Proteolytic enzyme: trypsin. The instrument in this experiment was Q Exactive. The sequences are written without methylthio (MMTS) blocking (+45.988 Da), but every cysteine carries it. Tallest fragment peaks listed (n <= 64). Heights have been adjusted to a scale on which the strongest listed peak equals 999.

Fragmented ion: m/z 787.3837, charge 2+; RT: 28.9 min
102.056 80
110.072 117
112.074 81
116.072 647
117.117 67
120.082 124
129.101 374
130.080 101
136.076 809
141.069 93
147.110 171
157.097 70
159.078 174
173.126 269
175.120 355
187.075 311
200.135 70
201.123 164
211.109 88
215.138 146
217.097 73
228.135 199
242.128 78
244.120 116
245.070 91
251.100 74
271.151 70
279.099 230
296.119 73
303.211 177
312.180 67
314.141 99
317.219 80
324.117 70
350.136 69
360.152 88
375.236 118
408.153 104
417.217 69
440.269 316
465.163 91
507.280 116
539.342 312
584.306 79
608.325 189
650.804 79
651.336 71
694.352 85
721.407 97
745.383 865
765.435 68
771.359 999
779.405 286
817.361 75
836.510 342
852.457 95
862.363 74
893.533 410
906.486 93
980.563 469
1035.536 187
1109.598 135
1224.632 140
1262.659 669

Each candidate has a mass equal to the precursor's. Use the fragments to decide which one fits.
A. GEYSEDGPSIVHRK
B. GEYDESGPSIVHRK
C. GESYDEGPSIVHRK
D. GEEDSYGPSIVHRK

Answer: B
Matching b and y ions: 10 for A, 13 for B, 8 for C and 8 for D.

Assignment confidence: confident
Fragment ions: y1 at 147.11, y2 at 303.21, y3 at 440.27, y4 at 539.34, y7 at 836.51, y8 at 893.53, y9 at 980.56, y10 at 1109.60, y11 at 1224.63, y12^2+ at 694.35, b2 at 187.08, b3 at 350.14, b4 at 465.16, y1-18 at 129.10, a2 at 159.08, immonium E at 102.06, immonium H at 110.07, immonium Y at 136.08